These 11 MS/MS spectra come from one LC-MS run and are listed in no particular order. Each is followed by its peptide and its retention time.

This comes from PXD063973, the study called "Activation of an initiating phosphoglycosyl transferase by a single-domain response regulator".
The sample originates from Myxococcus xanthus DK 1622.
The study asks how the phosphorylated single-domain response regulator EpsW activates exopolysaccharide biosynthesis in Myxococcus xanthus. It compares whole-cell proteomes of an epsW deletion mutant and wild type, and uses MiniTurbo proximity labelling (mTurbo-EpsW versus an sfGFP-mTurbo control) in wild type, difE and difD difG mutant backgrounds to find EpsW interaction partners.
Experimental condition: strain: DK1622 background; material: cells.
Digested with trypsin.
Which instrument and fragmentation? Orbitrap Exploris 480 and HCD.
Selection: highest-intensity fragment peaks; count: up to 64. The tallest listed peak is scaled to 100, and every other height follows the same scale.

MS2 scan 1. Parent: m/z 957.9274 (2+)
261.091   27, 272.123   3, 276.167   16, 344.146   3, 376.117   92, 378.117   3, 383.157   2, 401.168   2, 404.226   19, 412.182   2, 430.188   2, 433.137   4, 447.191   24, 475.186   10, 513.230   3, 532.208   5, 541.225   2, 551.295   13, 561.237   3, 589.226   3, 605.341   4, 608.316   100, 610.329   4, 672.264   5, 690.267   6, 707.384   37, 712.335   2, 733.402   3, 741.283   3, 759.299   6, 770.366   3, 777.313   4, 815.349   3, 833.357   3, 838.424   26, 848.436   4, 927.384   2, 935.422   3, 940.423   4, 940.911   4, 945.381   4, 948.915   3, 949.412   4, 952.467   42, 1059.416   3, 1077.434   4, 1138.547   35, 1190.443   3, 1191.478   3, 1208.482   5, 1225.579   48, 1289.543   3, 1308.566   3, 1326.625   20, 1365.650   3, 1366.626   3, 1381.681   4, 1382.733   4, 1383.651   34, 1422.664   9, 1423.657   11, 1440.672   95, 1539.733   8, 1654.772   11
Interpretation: MEDVGGTSWNMVGFQTR
How sure: 0.99
Matched peaks: 608.316 (y_5), 1440.672 (y_13), 376.117 (b_3), 1225.579 (y_10), 952.467 (y_8), 707.384 (y_6), 1138.547 (y_9), 1383.651 (y_12), 261.091 (b_2), 838.424 (y_7), 447.191 (a_4), 1326.625 (y_11), 404.226 (y_3), 276.167 (y_2), 551.295 (y_4), 1423.657 (y_13-H2O isotope), 1654.772 (y_15), 475.186 (b_4), 1422.664 (y_13-H2O), 1539.733 (y_14), 759.299 (b_8-H2O), 532.208 (b_5), 672.264 (b_7-H2O), 1208.482 (b_11), 949.412 (prec-NH3^2+), 945.381 (b_9-H2O), 1077.434 (b_10), 777.313 (b_8), 344.146 (internal-EDV), 948.915 (prec-H2O^2+), 589.226 (b_6), 1366.626 (y_12-NH3), 1365.650 (y_12-H2O), 272.123 (internal-DVG), 770.366 (y_14^2+), 1059.416 (b_10-H2O), 561.237 (a_6), 401.168 (internal-EDVG)
Retention time: 29.5 min

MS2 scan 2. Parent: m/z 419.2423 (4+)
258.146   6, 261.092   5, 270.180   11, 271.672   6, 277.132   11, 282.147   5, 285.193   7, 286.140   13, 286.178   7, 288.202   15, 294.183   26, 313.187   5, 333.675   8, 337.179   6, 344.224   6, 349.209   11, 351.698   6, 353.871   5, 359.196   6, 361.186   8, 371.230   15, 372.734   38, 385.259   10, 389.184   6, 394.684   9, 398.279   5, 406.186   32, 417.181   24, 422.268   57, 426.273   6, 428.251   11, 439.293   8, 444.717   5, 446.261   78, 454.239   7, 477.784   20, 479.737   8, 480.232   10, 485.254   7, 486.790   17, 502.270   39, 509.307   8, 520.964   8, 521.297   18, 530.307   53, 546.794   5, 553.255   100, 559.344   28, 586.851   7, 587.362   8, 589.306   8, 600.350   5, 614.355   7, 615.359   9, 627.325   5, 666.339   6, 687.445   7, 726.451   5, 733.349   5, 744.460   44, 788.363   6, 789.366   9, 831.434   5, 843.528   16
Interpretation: LKEMISEVGKIPTTK
How sure: 0.99
Matched peaks: 446.261 (y_4), 422.268 (y_8^2+), 530.307 (y_10^2+), 744.460 (y_7), 502.270 (b_4), 372.734 (y_7^2+), 559.344 (y_5), 477.784 (y_9-H2O^2+), 521.297 (y_10-H2O^2+), 486.790 (y_9^2+), 843.528 (y_8), 371.230 (b_3), 286.140 (internal-EVG), 349.209 (y_3), 428.251 (y_4-H2O), 615.359 (b_5), 520.964 (y_14^3+), 587.362 (a_5), 285.193 (internal-VGK), 687.445 (y_6), 586.851 (y_11^2+), 485.254 (b_9-H2O^2+), 389.184 (internal-KEM), 258.146 (internal-KE), 351.698 (b_6^2+), 344.224 (y_6^2+), 398.279 (internal-VGKI), 831.434 (b_7), 726.451 (y_7-H2O), 353.871 (y_10^3+), 261.092 (internal-EM)
Retention time: 19.7 min

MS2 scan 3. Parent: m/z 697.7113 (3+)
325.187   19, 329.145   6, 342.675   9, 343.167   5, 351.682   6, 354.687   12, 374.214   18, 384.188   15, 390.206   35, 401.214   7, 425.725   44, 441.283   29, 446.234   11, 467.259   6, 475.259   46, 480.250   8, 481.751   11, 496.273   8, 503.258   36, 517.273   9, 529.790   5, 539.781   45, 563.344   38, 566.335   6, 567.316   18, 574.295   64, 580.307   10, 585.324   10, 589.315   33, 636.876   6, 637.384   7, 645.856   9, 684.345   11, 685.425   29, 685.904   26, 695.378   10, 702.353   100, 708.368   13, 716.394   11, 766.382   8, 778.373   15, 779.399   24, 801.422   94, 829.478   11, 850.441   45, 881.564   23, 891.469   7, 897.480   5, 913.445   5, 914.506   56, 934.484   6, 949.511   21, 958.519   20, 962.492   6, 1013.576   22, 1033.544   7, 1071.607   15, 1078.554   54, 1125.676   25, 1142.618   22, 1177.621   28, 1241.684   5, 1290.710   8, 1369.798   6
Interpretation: SPQAPVQAAVEVLVQAEQAR
How sure: 0.98
Matched peaks: 702.353 (y_6), 801.422 (y_7), 574.295 (y_5), 914.506 (y_8), 1078.554 (b_11), 850.441 (b_9), 503.258 (y_4), 1177.621 (b_12), 779.399 (b_8), 1013.576 (y_9), 1142.618 (y_10), 949.511 (b_10), 374.214 (y_3), 384.188 (b_4), 708.368 (b_7), 684.345 (y_6-H2O), 580.307 (b_6), 342.675 (y_6-H2O^2+), 1290.710 (b_13), 401.214 (y_7^2+), 467.259 (internal-PVQAA), 329.145 (internal-QAE), 351.682 (y_6^2+), 1241.684 (y_11), 897.480 (y_8-NH3), 343.167 (y_6-NH3^2+)
Likely co-fragmented peptide: NPLLEIAVELER (2+, m/z 698.39): 325.187 (b_3), 567.316 (b_5), 716.394 (y_6), 829.478 (y_7), 958.519 (y_8), 1071.607 (y_9)
Retention time: 39.5 min

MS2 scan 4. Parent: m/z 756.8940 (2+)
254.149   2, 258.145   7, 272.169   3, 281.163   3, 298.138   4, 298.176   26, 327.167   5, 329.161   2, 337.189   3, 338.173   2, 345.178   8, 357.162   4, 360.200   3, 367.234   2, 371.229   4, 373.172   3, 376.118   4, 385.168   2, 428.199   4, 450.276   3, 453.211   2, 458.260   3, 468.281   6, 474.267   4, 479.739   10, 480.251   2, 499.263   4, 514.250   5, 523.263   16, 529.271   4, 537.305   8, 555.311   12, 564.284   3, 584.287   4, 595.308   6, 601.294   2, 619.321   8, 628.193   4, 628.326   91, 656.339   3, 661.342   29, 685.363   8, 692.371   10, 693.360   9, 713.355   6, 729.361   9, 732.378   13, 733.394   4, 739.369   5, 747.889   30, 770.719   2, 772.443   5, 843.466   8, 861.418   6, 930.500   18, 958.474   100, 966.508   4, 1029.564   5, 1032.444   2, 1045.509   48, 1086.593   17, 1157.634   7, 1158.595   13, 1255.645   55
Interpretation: EKPLSPEAPGFQGR
How sure: 0.99
Matched peaks: 958.474 (y_9), 628.326 (y_12^2+), 1255.645 (y_12), 1045.509 (y_10), 747.889 (prec-H2O^2+), 661.342 (y_6), 298.176 (internal-PLS), 523.263 (y_10^2+), 732.378 (y_7), 1158.595 (y_11), 555.311 (b_5), 692.371 (y_13^2+), 479.739 (y_9^2+), 619.321 (y_12-H2O^2+), 537.305 (b_5-H2O), 258.145 (b_2), 468.281 (b_4), 595.308 (internal-PLSPEA), 861.418 (y_8), 514.250 (y_10-H2O^2+), 298.138 (internal-PEA), 450.276 (b_4-H2O), 360.200 (y_3), 564.284 (y_5), 337.189 (b_3-H2O), 338.173 (b_3-NH3)
Retention time: 16.8 min

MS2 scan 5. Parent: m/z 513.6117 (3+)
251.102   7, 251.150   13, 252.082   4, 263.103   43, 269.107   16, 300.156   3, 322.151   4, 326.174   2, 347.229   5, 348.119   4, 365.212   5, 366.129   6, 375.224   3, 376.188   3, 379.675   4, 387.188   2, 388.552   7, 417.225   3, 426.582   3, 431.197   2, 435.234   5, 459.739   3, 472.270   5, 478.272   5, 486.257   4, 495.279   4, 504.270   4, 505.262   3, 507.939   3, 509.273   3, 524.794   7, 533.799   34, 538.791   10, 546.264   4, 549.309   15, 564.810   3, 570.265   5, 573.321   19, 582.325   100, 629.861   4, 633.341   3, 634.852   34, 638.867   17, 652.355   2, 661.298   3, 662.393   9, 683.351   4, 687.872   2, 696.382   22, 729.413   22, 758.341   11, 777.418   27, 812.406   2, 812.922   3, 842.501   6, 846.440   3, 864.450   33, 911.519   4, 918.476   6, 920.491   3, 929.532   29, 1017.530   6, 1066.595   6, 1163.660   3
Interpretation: FDIPHSLPKEEVK
How sure: 0.99
Matched peaks: 582.325 (y_10^2+), 263.103 (b_2), 533.799 (y_9^2+), 929.532 (y_8), 729.413 (y_6), 696.382 (y_12^2+), 573.321 (y_10-H2O^2+), 638.867 (y_11^2+), 524.794 (y_9-H2O^2+), 388.552 (y_10^3+), 842.501 (y_7), 1066.595 (y_9), 365.212 (y_6^2+), 435.234 (internal-IPHS), 504.270 (y_4), 486.257 (y_4-H2O), 629.861 (y_11-H2O^2+), 322.151 (internal-PHS), 911.519 (y_8-H2O), 376.188 (b_3), 507.939 (prec-NH3^3+), 375.224 (y_3), 387.188 (internal-KEE), 687.872 (y_12-NH3^2+), 326.174 (internal-DIP)
Likely co-fragmented peptide: YSDIAMLSK (2+, m/z 514.26): 251.102 (b_2), 347.229 (y_3), 366.129 (b_3), 478.272 (y_4), 549.309 (y_5), 662.393 (y_6), 777.418 (y_7), 864.450 (y_8)
Retention time: 21.1 min

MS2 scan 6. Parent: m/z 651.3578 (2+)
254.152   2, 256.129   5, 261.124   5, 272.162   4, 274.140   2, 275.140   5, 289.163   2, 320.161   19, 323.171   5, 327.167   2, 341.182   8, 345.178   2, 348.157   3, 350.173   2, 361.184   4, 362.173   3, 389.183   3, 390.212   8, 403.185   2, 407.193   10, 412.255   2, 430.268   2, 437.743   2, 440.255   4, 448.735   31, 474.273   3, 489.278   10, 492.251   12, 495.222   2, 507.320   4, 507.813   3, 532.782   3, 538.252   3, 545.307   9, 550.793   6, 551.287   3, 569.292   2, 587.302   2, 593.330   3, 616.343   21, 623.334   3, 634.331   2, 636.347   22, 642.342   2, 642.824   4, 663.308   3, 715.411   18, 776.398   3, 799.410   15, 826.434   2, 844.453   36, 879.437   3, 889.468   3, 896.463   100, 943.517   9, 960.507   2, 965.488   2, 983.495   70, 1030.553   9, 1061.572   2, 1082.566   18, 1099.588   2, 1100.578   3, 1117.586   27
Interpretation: AISSVEVAALDAR
How sure: 0.99
Matched peaks: 844.453 (y_8), 1117.586 (y_11), 616.343 (y_6), 715.411 (y_7), 1030.553 (y_10), 545.307 (y_5), 943.517 (y_9), 341.182 (b_4-H2O), 256.129 (internal-SSV-H2O), 440.255 (b_5-H2O), 272.162 (b_3), 361.184 (y_3), 474.273 (y_4), 587.302 (b_6), 1099.588 (y_11-H2O), 403.185 (internal-SSVE), 274.140 (internal-SSV), 826.434 (y_8-H2O), 569.292 (b_6-H2O), 254.152 (b_3-H2O)
Likely co-fragmented peptide: GYVSPYFVTNR (2+, m/z 651.83): 289.163 (y_2), 320.161 (b_3), 390.212 (y_3), 407.193 (b_4), 489.278 (y_4), 636.347 (y_5), 799.410 (y_6), 896.463 (y_7), 983.495 (y_8), 1082.566 (y_9)
Retention time: 24.1 min

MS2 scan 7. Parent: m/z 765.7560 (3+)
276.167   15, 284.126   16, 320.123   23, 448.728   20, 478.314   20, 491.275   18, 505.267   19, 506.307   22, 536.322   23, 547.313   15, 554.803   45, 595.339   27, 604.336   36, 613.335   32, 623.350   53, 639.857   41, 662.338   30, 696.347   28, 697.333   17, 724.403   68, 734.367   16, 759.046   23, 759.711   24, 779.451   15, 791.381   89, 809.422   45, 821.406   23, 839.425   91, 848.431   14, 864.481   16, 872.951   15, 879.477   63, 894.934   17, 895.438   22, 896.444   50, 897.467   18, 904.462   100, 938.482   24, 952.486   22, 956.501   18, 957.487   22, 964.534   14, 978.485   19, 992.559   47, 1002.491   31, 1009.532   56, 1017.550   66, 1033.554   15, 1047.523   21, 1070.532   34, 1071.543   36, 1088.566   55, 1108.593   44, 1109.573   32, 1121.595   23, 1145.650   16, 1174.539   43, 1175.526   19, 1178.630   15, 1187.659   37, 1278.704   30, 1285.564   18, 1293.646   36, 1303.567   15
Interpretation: KTPSAQPGEIVVALIEDEATVK
How sure: 0.99
Matched peaks: 904.462 (y_8), 791.381 (y_7), 1017.550 (y_9), 1009.532 (b_10), 1088.566 (y_10), 896.444 (b_9), 554.803 (b_11^2+), 1108.593 (b_11), 639.857 (b_13^2+), 1187.659 (y_11), 1071.543 (y_10-NH3), 604.336 (b_12^2+), 613.335 (b_6), 662.338 (y_6), 1278.704 (b_13), 595.339 (b_12-H2O^2+), 448.728 (b_9^2+), 505.267 (b_10^2+), 897.467 (y_17-NH3^2+), 284.126 (internal-PGE), 547.313 (y_5), 1033.554 (y_20^2+)
Likely co-fragmented peptide: AILAHPEFIEGDYDTSFLTR (3+, m/z 765.71): 276.167 (y_2), 506.307 (b_5), 536.322 (y_4), 623.350 (y_5), 724.403 (y_6), 839.425 (y_7), 879.477 (b_8), 992.559 (b_9), 1002.491 (y_8), 1121.595 (b_10), 1174.539 (y_10), 1293.646 (b_12)
Retention time: 38.8 min

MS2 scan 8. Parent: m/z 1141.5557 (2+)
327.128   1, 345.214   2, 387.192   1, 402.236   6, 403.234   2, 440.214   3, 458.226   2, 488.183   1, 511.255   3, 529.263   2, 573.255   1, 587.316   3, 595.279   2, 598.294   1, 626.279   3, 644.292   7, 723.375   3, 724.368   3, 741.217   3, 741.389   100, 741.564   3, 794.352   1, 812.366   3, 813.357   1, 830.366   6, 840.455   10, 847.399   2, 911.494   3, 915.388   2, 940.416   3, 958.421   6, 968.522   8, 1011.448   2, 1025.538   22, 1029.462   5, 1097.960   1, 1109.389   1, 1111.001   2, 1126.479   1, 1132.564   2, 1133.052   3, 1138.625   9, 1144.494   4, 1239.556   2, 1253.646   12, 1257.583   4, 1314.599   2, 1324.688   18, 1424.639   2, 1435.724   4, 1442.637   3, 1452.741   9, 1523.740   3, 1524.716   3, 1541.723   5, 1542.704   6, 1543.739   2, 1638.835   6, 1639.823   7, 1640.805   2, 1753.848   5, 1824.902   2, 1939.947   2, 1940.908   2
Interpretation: AGTLDADWQADLGGAVPGGQGPTK
How sure: 0.99
Matched peaks: 741.389 (y_8), 1025.538 (y_12), 1324.688 (y_15), 1253.646 (y_14), 840.455 (y_9), 1452.741 (y_16), 1138.625 (y_13), 968.522 (y_11), 644.292 (b_7), 1638.835 (y_17), 958.421 (b_9), 402.236 (y_4), 830.366 (b_8), 1541.723 (b_16), 1029.462 (b_10), 1753.848 (y_18), 1144.494 (b_11), 1257.583 (b_12), 1435.724 (y_16-NH3), 812.366 (b_8-H2O), 626.279 (b_7-H2O), 440.214 (b_5-H2O), 940.416 (b_9-H2O), 723.375 (y_8-H2O), 587.316 (y_6), 1442.637 (b_15), 1133.052 (prec-NH3^2+), 1524.716 (b_16-NH3), 911.494 (y_10), 511.255 (b_6-H2O), 1523.740 (b_16-H2O), 724.368 (y_8-NH3), 1011.448 (b_10-H2O), 1424.639 (b_15-H2O), 345.214 (y_3), 529.263 (b_6), 458.226 (b_5), 1824.902 (y_19), 1132.564 (prec-H2O^2+), 1239.556 (b_12-H2O), 1939.947 (y_20), 1314.599 (b_13), 1126.479 (b_11-H2O)
Retention time: 28.6 min

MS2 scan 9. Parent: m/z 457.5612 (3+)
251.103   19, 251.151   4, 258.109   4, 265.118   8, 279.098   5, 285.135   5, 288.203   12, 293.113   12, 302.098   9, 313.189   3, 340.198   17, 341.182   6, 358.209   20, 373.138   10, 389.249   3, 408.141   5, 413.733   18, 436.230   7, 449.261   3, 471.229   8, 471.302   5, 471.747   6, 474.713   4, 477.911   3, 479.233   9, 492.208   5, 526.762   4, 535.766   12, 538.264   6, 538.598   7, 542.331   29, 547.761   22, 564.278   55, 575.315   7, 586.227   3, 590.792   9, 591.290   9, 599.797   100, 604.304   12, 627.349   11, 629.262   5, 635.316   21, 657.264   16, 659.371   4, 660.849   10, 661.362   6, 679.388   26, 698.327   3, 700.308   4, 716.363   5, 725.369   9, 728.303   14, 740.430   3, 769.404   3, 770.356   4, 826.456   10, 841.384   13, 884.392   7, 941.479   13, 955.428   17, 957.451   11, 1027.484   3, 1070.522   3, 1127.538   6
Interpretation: TAAGEDFHAINPK
How sure: 0.99
Matched peaks: 599.797 (y_11^2+), 564.278 (y_10^2+), 542.331 (y_5), 679.388 (y_6), 635.316 (y_12^2+), 358.209 (y_3), 413.733 (y_7^2+), 340.198 (y_6^2+), 941.479 (y_8), 535.766 (y_9^2+), 826.456 (y_7), 373.138 (internal-AGED), 302.098 (internal-GED), 591.290 (y_11-H2O^2+ isotope), 590.792 (y_11-H2O^2+), 436.230 (internal-HAIN), 1127.538 (y_10), 341.182 (y_3-NH3), 285.135 (internal-FH), 526.762 (y_9-H2O^2+), 258.109 (internal-AGE), 1070.522 (y_9)
Retention time: 15.2 min

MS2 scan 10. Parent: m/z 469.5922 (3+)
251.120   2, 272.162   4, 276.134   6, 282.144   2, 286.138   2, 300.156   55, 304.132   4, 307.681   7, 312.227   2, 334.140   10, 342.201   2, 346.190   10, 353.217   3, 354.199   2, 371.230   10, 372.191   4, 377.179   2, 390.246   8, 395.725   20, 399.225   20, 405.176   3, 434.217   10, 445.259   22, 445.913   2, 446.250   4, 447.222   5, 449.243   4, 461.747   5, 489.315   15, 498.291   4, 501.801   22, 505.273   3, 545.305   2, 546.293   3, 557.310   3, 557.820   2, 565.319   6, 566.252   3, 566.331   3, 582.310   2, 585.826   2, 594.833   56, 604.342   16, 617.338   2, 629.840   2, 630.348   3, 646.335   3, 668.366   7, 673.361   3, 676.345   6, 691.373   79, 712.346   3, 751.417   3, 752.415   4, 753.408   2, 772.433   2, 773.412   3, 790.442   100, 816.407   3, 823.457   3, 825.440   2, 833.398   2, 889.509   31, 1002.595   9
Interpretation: AFGELVVSDVSKR
How sure: 0.99
Matched peaks: 790.442 (y_7), 691.373 (y_6), 594.833 (y_11^2+), 300.156 (internal-GEL), 889.509 (y_8), 501.801 (y_9^2+), 445.259 (y_8^2+), 399.225 (internal-GELV), 395.725 (y_7^2+), 604.342 (y_5), 489.315 (y_4), 346.190 (y_6^2+), 334.140 (internal-FGE), 1002.595 (y_9), 390.246 (y_3), 668.366 (y_12^2+), 276.134 (b_3), 447.222 (internal-FGEL), 405.176 (b_4), 673.361 (y_6-H2O), 773.412 (y_7-NH3), 585.826 (y_11-H2O^2+), 342.201 (internal-ELV), 377.179 (a_4), 445.913 (y_12^3+), 772.433 (y_7-H2O), 312.227 (internal-LVV), 282.144 (internal-GEL-H2O)
Retention time: 22.8 min

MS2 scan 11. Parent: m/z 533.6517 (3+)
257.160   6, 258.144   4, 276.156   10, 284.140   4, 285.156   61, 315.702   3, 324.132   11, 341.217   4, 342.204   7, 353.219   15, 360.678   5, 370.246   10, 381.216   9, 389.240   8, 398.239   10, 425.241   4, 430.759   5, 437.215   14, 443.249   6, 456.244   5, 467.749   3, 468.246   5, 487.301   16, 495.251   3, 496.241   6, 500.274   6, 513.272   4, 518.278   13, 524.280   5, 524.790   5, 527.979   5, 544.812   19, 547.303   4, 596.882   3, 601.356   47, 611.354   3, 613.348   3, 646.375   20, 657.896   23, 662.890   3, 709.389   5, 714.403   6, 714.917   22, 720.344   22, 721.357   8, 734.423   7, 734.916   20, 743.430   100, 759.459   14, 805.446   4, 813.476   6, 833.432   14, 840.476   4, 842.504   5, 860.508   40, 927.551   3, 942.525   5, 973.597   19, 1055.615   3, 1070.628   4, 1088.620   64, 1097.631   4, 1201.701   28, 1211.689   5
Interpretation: IGNLLDITLKELEK
How sure: 0.99
Matched peaks: 743.430 (y_13^2+), 1088.620 (y_9), 285.156 (b_3), 601.356 (y_10^2+), 860.508 (y_7), 1201.701 (y_10), 657.896 (y_11^2+), 714.917 (y_12^2+), 646.375 (y_5), 734.916 (y_13-NH3^2+), 973.597 (y_8), 544.812 (y_9^2+), 487.301 (y_8^2+), 759.459 (y_6), 518.278 (y_4), 398.239 (b_4), 276.156 (y_2), 370.246 (a_4), 381.216 (b_4-NH3), 389.240 (y_3), 342.204 (internal-LLD), 734.423 (y_13-H2O^2+), 443.249 (internal-LDIT), 257.160 (a_3), 500.274 (y_4-H2O), 527.979 (prec-NH3^3+), 430.759 (y_7^2+), 842.504 (y_7-H2O), 456.244 (internal-NLLD), 258.144 (y_2-H2O), 341.217 (internal-NLL), 840.476 (b_8)
Retention time: 36.5 min